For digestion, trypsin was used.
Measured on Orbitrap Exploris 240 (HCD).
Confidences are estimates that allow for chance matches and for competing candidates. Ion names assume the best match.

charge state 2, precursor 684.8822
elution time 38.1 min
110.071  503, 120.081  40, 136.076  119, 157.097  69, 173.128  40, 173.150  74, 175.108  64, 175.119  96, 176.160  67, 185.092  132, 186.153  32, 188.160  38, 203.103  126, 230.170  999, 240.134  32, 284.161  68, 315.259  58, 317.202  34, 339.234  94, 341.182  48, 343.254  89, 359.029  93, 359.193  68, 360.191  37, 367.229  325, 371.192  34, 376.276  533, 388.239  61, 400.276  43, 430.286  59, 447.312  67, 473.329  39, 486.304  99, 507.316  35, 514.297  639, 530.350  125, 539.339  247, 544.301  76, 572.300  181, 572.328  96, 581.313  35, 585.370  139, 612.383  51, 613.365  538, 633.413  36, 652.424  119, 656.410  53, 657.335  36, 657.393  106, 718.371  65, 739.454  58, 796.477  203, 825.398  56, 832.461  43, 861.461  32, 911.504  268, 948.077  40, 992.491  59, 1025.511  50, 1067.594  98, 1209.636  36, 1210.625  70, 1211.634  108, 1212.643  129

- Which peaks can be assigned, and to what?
  y1 at 376.276; y2 at 539.339; y3 at 652.424; y4 at 739.454; y5 at 796.477; y6 at 911.504; y8 at 1067.594; b2 at 203.103; b4 at 359.193; b2-H2O at 185.092; b3-H2O at 284.161; b4-H2O at 341.182; a2 at 175.108; int(VGVD) at 371.192; Imm-Y at 136.076; whole tag at 230.170

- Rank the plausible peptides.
  TTVGVDGSLYK(+229.16)
Reliability: 0.99
Close rivals: none close

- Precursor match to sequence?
  Theoretical m/z = 684.8822, thus error = -0.1 ppm.

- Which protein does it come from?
  Hexokinase-1 (Hk1, P17710), residues 464 to 474.